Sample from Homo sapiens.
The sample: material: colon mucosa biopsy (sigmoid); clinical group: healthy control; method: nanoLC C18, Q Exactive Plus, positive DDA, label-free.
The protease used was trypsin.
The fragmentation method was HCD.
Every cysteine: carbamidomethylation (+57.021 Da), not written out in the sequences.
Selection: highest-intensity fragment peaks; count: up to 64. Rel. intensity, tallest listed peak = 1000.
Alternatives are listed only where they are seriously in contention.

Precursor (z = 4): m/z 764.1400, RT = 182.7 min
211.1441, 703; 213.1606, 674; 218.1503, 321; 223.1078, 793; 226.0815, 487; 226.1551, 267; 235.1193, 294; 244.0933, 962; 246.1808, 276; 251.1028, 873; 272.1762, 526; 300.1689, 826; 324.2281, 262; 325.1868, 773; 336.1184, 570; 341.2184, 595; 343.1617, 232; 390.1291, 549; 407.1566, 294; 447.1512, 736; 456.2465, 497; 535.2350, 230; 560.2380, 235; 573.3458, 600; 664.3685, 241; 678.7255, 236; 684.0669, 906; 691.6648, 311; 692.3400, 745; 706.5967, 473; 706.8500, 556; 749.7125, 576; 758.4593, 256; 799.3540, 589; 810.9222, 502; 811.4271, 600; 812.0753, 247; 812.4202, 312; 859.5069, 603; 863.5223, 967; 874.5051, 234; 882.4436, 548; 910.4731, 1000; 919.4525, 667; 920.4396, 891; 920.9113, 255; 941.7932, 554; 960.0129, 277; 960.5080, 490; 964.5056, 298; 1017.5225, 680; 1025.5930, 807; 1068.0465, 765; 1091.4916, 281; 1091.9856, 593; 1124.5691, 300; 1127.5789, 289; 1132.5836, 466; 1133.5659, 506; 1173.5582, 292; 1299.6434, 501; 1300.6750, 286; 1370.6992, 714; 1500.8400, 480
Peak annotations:
- 213.1606: b2
- 218.1503: y2
- 336.1184: int DYG
- 341.2184: b3
- 343.1617: int VQD
- 407.1566: int QDY
- 456.2465: b4
- 664.3685: y6
- 810.9222: y15(2+)
- 811.4271: y15(2+) M+1
- 812.0753: y23(3+)
- 910.4731: y17(2+)
- 960.0129: y18(2+)
- 960.5080: y18(2+) M+1
- 964.5056: y9
- 1068.0465: y20(2+)
- 1127.5789: y10
- 1299.6434: y12
- 1370.6992: y13
Best hit: LVQDYGLESEVAQHLAATYGDKAFEVAK selected as M+1 (good, 90%)
Modifications: none
Source protein: Glycerol-3-phosphate dehydrogenase, mitochondrial (GPD2, P43304)
Order not fixed by the main ion series: L1-V2, G6-E8, S9-E10, A12-Q13, H14-L15, A17-T18, G20-K22, A23-V26, A27-K28